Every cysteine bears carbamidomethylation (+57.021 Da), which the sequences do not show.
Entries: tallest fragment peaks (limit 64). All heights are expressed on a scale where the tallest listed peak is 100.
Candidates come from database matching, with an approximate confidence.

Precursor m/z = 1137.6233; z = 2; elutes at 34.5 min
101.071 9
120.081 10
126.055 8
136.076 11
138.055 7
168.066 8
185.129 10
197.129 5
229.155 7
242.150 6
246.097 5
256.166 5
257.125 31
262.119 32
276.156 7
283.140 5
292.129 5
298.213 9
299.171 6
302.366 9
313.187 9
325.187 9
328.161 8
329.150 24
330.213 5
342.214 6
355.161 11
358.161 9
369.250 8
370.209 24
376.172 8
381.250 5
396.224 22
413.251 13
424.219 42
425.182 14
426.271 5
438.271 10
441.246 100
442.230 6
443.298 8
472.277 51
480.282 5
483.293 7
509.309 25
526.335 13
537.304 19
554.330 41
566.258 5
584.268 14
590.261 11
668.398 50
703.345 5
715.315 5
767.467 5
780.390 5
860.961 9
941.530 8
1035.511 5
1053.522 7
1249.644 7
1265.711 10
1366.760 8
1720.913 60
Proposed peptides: {"AGQLAIPQQ[Deamidated]TGAPVSSVPVPVEK": "low", "AGQLAIPQ[Deamidated]QTGAPVSSVPVPVEK": "low"}
Too few site-determining ions to place the modification firmly.
Protein: Protein-export membrane protein SecG (secG, A0A1S0VIN1) | Protein positions: 81-103 | Precursor neutral mass: 2273.232 Da
Assignments (best match): b5 at 441.246, y17 at 1720.913, y4 at 472.277, y6 at 668.398, b5-NH3 at 424.219, b6 at 554.330, b3 at 257.125, b4 at 370.209, b6-NH3 at 537.304, int. PQQ[Deamidated]TGA at 584.268, a6 at 526.335, a5 at 413.251, int. PQQ[Deamidated] at 355.161, y13 at 1265.711, int. LA at 185.129, a2 at 101.071, int. QLA at 313.187, y17^2 at 860.961, int. GAPV at 325.187, int. LAI at 298.213, y9 at 941.530, y14 at 1366.760, y2 at 276.156, int. QL at 242.150, int. GQL at 299.171, a4 at 342.214, int. PV at 197.129, int. QLAI at 426.271, y7 at 767.467

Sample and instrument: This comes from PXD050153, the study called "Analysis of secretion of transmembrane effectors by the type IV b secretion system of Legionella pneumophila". Source species: Legionella pneumophila. The digest was prepared with trypsin. Precursors were fragmented using HCD; instrument: Q Exactive.